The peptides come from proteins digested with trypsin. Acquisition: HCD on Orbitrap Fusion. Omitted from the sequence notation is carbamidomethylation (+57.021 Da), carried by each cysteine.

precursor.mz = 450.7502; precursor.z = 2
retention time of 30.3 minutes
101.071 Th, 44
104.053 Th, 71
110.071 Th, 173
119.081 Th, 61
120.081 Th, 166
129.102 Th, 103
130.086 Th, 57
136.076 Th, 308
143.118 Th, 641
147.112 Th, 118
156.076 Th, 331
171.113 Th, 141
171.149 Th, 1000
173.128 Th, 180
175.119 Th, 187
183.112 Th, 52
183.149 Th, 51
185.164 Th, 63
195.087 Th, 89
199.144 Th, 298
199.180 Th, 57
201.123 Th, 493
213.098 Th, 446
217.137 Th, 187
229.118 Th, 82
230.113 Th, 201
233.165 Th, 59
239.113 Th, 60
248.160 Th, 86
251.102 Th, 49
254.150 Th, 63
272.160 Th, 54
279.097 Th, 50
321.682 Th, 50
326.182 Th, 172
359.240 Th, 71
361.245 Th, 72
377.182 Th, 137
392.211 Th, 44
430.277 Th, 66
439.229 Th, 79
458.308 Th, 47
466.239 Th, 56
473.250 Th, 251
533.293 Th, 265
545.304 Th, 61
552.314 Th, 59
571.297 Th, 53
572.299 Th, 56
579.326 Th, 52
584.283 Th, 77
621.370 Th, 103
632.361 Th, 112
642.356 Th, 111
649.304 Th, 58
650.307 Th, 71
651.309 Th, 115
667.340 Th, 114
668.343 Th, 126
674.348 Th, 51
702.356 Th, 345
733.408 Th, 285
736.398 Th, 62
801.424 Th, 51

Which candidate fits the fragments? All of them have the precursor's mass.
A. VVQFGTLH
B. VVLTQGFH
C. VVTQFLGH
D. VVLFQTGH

C (VVTQFLGH). Matched b and y ions per candidate: 4 for A, 4 for B, 7 for C and 5 for D.

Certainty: 99%
Matched peaks:
- y1, 156.08
- y2, 213.10
- y3, 326.18
- y4, 473.25
- y6, 702.36
- y7, 801.42
- b2, 199.14
- y2-18, 195.09
- y5-17, 584.28
- y7-18(2+), 392.21
- a2, 171.15
- int TQF, 377.18
- imm. Q, 101.07
- imm. H, 110.07
- imm. F, 120.08